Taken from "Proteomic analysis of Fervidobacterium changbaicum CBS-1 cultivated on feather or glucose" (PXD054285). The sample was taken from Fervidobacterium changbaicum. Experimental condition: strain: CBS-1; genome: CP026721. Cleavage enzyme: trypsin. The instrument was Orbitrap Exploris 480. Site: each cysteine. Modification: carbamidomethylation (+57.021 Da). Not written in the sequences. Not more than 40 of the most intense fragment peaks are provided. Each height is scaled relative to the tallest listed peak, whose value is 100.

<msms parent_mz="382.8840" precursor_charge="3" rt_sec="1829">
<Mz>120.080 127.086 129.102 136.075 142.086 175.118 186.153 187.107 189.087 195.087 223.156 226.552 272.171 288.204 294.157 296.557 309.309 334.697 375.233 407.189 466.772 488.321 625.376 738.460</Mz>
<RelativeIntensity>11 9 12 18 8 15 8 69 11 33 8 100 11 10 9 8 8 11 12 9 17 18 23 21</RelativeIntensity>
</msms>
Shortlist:
* DVGHLHIISR 0.99
Calculated mass: 1145.6305 Da
Error: -0.3 ppm
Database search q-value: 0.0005
Residues whose order the peaks leave open: D1-V2, G3-H4, I8-S9
Fragment assignments: 175.118 y1; 187.107 a2; 294.157 int. VGH; 375.233 y3; 466.772 y8^2; 488.321 y4; 625.376 y5; 738.460 y6